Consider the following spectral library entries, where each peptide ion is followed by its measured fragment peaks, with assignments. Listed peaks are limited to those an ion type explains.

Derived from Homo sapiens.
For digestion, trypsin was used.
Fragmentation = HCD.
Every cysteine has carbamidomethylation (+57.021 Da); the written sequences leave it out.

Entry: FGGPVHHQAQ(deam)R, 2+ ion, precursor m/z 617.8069
155.082 → 4 (internal GP)
175.119 → 44 (y1)
205.097 → 6 (b2)
212.103 → 4 (internal GGP)
262.119 → 5 (b3)
304.162 → 19 (y2)
320.661 → 3 (y5^2+)
359.172 → 5 (b4)
375.198 → 23 (y3)
389.191 → 35 (y6^2+)
430.246 → 16 (a5)
458.240 → 10 (b5)
485.247 → 3 (y4-H2O)
487.252 → 44 (y8^2+)
503.258 → 41 (y4)
515.763 → 58 (y9^2+)
544.274 → 49 (y10^2+)
567.305 → 26 (a6)
595.297 → 32 (b6)
608.804 → 19 (prec-H2O^2+)
609.299 → 24 (prec-NH3^2+)
609.796 → 30 (prec-NH3^2+ 13C)
640.316 → 100 (y5)
704.363 → 4 (a7)
732.359 → 16 (b7)
777.375 → 81 (y6)
860.415 → 11 (b8)
931.453 → 4 (b9)
973.501 → 10 (y8)
1060.494 → 15 (b10)
Conf.: 0.99

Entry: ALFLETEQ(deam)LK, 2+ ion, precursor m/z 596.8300
120.081 → 100 (imm. F)
129.103 → 12 (y1-H2O)
130.087 → 9 (y1-NH3)
147.113 → 13 (y1)
157.134 → 76 (a2)
185.129 → 38 (b2)
213.087 → 3 (internal ET-H2O)
215.139 → 3 (internal LE-CO)
231.098 → 3 (internal ET)
233.165 → 38 (internal LF-CO)
243.134 → 7 (internal LE)
260.197 → 11 (y2)
261.160 → 16 (internal LF)
332.198 → 17 (b3)
360.140 → 7 (internal ETE)
389.245 → 3 (y3)
473.229 → 3 (internal LETE)
619.337 → 20 (y5)
730.362 → 9 (y6-H2O)
748.373 → 45 (y6)
861.458 → 35 (y7)
1008.526 → 42 (y8)
Conf.: 0.99